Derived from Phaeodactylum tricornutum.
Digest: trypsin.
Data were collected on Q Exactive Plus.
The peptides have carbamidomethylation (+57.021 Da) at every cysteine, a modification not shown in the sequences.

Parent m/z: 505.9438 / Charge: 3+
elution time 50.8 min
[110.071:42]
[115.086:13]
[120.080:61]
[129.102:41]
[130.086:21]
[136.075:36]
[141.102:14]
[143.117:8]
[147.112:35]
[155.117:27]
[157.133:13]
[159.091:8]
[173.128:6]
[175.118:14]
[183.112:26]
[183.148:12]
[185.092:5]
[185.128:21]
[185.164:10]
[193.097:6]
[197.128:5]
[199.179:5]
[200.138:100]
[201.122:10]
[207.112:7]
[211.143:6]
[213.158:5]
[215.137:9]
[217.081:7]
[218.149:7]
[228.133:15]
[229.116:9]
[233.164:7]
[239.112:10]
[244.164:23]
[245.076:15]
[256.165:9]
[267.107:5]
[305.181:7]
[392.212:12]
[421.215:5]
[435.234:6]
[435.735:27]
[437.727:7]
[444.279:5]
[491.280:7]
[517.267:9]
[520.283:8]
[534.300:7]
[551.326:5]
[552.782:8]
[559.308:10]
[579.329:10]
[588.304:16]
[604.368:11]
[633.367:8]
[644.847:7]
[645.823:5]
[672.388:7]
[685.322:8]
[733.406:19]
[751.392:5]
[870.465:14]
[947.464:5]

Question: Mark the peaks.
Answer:
110.071: imm. H
129.102: y1-H2O
130.086: y1-NH3
136.075: imm. Y
147.112: y1
157.133: int. LA-CO
185.128: int. LA
185.164: int. LV-CO
200.138: a2
201.122: y2-NH3
213.158: int. LV
218.149: y2
228.133: b2
239.112: int. HE-CO
256.165: int. LAA
267.107: int. HE
305.181: y3
392.212: y4
435.735: y8++
491.280: y5
517.267: y9++
552.782: y10++
588.304: y11++
604.368: y6
644.847: y12++
733.406: y7
870.465: y8

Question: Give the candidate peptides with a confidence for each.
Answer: NILAAYHELVSSAK, probability 0.99
Probably co-isolated: LPSHVVPLLNSLPK, charge 3, m/z 505.31; its peaks: b2 211.143, y2 244.164, b4 435.234, y4 444.279, b5 534.300, b6 633.367